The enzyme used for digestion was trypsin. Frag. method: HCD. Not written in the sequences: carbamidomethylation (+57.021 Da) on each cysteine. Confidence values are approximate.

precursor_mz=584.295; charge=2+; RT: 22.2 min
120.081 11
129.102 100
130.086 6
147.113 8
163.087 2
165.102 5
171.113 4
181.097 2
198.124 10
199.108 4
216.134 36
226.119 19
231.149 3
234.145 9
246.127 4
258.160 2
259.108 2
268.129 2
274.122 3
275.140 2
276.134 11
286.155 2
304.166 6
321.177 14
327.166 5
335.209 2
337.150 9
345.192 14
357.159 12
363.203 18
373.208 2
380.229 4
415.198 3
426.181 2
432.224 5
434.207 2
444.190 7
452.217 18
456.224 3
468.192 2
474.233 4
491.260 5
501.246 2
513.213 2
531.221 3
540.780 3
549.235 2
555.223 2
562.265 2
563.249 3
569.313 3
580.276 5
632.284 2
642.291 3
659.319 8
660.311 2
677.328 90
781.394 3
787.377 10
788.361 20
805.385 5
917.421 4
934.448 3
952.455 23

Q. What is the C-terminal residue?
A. The residue is lysine (K).

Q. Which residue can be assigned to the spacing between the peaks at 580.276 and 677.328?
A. It works out to 97.052, which fits proline (P) (residue mass 97.053).

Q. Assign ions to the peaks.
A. 147.113: y1 +K, 234.145: y2 +S, 321.177: y3 +S, 452.217: y4 +M, 580.276: y5 +Q, 677.328: y6 +P, 805.385: y7 +Q, 952.455: y8 +F, 540.780: y9++ +K, 216.134: b2 +SK, 363.203: b3 +F, 491.260: b4 +Q, 934.448: b8, 129.102: y1-H2O, 130.086: y1-NH3, 434.207: y4-H2O, 562.265: y5-H2O, 563.249: y5-NH3, 659.319: y6-H2O, 787.377: y7-H2O, 788.361: y7-NH3, 198.124: b2-H2O, 199.108: b2-NH3, 345.192: b3-H2O, 474.233: b4-NH3, 917.421: b8-NH3, 335.209: a3, 226.119: int(QP), 276.134: int(FQ), 357.159: int(PQM), 444.190: int(PQMS), 501.246: int(FQPQ), 531.221: int(PQMSS), 120.081: Imm-F

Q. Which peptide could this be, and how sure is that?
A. SKFQPQMSSK 99%